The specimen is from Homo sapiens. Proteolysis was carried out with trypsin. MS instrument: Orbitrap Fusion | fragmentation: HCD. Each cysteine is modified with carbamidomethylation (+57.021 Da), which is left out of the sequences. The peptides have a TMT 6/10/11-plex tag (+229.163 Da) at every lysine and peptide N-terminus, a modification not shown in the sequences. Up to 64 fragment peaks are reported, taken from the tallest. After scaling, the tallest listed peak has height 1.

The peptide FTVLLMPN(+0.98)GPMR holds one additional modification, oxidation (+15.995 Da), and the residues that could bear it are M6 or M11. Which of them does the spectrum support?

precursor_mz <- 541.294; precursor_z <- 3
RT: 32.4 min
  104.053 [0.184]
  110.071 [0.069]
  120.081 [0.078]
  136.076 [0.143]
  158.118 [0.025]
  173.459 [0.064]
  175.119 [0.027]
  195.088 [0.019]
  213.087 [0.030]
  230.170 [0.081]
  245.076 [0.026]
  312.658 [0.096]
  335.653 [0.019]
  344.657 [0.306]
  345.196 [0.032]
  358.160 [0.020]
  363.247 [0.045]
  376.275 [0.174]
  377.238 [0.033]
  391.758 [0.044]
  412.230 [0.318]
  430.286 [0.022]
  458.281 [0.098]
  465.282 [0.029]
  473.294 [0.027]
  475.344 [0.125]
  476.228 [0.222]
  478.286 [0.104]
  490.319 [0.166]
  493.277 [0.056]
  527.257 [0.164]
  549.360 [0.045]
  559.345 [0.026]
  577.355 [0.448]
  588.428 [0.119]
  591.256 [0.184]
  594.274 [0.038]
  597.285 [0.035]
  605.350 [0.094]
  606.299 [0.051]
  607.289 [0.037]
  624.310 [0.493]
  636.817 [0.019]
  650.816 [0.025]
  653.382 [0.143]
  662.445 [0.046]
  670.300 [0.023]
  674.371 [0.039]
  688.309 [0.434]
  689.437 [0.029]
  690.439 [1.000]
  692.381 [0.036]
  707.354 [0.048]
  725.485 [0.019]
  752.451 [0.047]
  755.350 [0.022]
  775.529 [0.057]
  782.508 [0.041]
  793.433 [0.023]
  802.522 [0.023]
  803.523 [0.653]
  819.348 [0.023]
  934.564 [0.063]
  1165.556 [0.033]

The site is M11: FTVLLMPN(+0.98)GPM(+15.99)R. With the modification on M11 there is a fit to y6^2 at 344.657, y4 at 476.228 and y6 at 688.309; with it on M6 there is not.

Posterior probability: 0.98
Fragment assignments:
- immonium M, 104.053
- immonium F, 120.081
- y1, 175.119
- PN(+0.98) internal, 213.087
- intact tag, 230.170
- y6-CH4SO^2, 312.658
- y6^2, 344.657
- b1, 377.238
- y4-CH4SO, 412.230
- y4, 476.228
- b2, 478.286
- y5-CH4SO, 527.257
- a3, 549.360
- b3-H2O, 559.345
- b3, 577.355
- y5, 591.256
- y6-CH4SO, 624.310
- a4, 662.445
- y6, 688.309
- b4, 690.439
- y7-CH4SO, 755.350
- a5, 775.529
- b5, 803.523
- y7, 819.348
- b6, 934.564